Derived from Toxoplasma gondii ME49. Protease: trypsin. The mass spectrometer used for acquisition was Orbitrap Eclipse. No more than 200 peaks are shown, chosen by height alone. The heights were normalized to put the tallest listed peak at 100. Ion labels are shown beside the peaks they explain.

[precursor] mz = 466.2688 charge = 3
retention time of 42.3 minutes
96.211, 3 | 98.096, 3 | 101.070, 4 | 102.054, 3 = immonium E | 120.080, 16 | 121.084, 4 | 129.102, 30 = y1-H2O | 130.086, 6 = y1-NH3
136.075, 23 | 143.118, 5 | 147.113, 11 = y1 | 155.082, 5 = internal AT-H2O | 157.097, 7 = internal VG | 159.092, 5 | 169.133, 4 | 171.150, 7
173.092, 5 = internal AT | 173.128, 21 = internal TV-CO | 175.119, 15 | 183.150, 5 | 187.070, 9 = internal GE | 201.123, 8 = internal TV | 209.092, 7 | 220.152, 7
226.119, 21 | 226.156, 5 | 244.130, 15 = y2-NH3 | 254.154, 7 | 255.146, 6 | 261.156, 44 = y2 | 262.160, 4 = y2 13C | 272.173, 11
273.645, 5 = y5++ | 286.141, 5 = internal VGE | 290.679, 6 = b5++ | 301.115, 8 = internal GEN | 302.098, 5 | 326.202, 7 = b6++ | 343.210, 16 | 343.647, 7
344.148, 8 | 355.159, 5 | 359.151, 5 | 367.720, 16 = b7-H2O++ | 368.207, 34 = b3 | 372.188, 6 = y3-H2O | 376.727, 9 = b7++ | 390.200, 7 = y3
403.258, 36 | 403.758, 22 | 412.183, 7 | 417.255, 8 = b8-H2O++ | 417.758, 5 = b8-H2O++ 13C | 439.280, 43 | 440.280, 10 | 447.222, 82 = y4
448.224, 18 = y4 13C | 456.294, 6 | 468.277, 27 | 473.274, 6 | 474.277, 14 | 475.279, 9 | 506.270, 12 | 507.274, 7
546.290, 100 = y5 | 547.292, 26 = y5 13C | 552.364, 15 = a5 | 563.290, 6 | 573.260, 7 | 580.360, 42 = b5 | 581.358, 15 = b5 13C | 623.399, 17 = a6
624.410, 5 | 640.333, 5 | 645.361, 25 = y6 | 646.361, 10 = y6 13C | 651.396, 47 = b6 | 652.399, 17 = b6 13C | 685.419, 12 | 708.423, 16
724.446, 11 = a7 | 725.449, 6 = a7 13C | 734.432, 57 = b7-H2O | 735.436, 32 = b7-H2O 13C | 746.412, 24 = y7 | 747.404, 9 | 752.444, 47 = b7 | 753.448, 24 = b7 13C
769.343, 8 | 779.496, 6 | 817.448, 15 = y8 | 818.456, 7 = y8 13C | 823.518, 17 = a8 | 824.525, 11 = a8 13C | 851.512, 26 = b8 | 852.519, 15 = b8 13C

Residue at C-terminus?
Lysine, K.

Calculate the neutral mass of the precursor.
1395.785 Da, i.e. (m/z − 1.00728) × 3.

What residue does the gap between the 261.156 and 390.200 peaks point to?
For a gap of 129.044, the match is glutamate (E), with residue mass 129.043.

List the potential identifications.
RPNVLATVVGENK (0.99)

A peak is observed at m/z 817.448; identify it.
That's y8 at m/z 817.448, in other words the last 8 residues (ATVVGENK), charge 1+.

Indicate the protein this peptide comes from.
Serine aminopeptidase S33 domain-containing protein (TGME49_286580, S8F5C0), residues 430 to 442.

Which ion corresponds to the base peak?
The m/z 546.290 peak is y5, meaning the last 5 residues (VGENK), charge 1+.

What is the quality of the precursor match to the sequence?
With a calculated m/z of 466.2684, the error comes to +0.8 ppm.